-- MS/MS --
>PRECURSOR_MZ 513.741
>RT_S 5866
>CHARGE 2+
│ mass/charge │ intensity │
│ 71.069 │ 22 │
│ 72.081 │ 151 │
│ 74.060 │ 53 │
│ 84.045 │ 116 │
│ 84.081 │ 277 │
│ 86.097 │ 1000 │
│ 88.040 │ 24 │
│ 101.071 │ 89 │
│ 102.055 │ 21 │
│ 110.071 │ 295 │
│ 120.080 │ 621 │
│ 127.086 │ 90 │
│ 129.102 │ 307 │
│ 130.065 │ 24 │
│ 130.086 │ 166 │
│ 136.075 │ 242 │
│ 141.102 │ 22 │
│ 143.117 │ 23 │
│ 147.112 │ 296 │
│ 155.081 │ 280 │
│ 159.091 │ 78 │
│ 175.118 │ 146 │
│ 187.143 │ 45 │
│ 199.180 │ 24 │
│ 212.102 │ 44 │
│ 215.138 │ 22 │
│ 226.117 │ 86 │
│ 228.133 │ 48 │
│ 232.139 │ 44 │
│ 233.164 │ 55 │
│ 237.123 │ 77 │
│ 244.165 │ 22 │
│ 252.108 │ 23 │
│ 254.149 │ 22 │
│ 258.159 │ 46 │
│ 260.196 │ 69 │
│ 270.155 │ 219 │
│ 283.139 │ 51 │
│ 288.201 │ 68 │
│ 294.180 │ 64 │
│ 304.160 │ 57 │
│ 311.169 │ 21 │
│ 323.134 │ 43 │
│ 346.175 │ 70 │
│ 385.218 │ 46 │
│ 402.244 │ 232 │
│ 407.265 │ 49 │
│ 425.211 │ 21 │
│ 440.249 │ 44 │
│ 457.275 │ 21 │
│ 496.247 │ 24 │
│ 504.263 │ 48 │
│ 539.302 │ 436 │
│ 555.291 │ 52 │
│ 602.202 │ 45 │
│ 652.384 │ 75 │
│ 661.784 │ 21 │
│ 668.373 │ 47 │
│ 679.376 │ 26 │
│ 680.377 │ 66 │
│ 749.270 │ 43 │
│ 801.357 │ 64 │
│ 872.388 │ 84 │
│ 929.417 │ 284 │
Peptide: PGAGC[Methylthio]TSFLK [low]; or PGAGC[Methylthio]STFLK [very low]
The evidence is split between these peptides.
Fragment ions, assuming the first: 74.060: Imm-T, 84.081: Imm-K-NH3, 86.097: Imm-L/I, 120.080: Imm-F, 127.086: a2, 129.102: y1-H2O, 130.086: y1-NH3, 147.112: y1, 155.081: b2, 226.117: b3, 260.196: y2, 283.139: b4, 407.265: y3, 602.202: b7-H2O, 749.270: b8-H2O, 801.357: y7, 872.388: y8, 929.417: y9

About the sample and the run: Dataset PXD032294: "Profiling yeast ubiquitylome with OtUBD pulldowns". Taxonomy: Saccharomyces cerevisiae. Conditions of this sample: material: whole cell lysate, affinity pulldown eluate; medium: YPD; time: mid-exponential phase. Enzyme used for proteolysis: trypsin. Acquisition was done on Q Exactive.